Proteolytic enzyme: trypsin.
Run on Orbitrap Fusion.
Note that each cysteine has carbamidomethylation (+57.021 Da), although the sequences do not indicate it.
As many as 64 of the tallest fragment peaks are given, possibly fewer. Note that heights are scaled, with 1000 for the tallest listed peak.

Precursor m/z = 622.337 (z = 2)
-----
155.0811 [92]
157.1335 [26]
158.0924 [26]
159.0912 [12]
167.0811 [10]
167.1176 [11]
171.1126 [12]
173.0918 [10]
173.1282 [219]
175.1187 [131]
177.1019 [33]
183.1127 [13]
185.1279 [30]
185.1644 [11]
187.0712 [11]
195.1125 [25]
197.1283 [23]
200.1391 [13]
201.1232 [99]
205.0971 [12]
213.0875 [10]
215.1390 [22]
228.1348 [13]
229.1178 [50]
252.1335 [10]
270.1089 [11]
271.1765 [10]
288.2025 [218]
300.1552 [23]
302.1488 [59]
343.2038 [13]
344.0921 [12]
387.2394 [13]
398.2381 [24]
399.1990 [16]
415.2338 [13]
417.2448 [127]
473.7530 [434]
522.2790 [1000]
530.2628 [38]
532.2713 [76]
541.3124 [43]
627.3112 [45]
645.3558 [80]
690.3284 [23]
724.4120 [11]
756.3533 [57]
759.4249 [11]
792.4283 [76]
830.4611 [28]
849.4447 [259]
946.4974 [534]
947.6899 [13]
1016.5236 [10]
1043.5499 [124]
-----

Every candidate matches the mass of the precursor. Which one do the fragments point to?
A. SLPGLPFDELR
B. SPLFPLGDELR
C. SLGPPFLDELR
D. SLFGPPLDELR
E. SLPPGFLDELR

E
Matched b and y fragment ions: 9 for A, 6 for B, 9 for C, 8 for D and 12 for E.

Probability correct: 0.99
Explained peaks: y9 2+ = 522.2790, y8 = 946.4974, y8 2+ = 473.7530, y7 = 849.4447, a2 = 173.1282, y2 = 288.2025, y1 = 175.1187, y3 = 417.2448, y9 = 1043.5499, b2 = 201.1232, internal PG = 155.0811, y5 = 645.3558, y6 = 792.4283, y4 = 532.2713, internal PGF = 302.1488, internal LD = 229.1178, internal PPGFLD = 627.3112, internal PGFLD = 530.2628, internal GF-CO = 177.1019, y1-NH3 = 158.0924, internal PP = 195.1125, internal PPGF = 399.1990, b2-H2O = 183.1127, internal PGFL = 415.2338, internal GF = 205.0971, internal PP-CO = 167.1176, internal PPG = 252.1335, y2-NH3 = 271.1765